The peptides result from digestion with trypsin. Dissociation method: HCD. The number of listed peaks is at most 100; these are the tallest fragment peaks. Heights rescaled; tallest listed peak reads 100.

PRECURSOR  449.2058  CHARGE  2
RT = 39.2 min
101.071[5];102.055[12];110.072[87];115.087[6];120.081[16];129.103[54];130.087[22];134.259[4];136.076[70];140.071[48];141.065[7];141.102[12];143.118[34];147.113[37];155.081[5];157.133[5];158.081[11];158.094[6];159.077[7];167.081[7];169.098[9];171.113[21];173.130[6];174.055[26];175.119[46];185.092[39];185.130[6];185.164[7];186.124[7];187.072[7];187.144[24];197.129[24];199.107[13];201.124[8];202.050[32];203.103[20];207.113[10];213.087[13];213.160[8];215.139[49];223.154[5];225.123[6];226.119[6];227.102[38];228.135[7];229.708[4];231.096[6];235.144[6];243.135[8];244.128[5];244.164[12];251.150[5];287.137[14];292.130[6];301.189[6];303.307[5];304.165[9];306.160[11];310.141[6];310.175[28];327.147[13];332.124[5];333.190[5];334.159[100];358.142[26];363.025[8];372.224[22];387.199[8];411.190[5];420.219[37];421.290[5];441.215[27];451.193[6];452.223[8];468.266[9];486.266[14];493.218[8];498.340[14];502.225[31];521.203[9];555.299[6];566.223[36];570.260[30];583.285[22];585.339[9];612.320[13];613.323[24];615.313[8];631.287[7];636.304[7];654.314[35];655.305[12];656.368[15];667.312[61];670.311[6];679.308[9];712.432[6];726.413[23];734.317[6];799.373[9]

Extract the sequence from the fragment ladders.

The neutral mass of the precursor (m/z 449.2058, 2+) is 896.397 Da.

y ions read from the C-terminal end; the starting point is water plus a proton (19.018):
y1 147.113: +128.095 = K
y2 310.175: +163.062 = Y
y3 441.215: +131.040 = M
y4 570.260: +129.045 = E
y5 667.312: +97.052 = P
MH+ - last y ion: 230.09 = tentatively E + T, or M + V, order unknown

These singly charged ions give only part of the sequence: <gap 230.09>PEMYK.

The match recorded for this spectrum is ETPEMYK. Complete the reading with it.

The gap of 230.09 is ET, calculated 230.090.
Whole peptide: calculated 896.395 Da, measured 896.397.

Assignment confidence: probable
What each peak is: [(102.055, "a1"), (129.103, "y1-H2O"), (130.087, "y1-NH3"), (136.076, "imm Y"), (147.113, "y1"), (203.103, "a2"), (213.087, "b2-H2O"), (231.096, "b2"), (310.141, "b3-H2O"), (310.175, "y2"), (334.159, "y5++"), (358.142, "int PEM"), (441.215, "y3"), (521.203, "int PEMY"), (570.260, "y4"), (667.312, "y5")]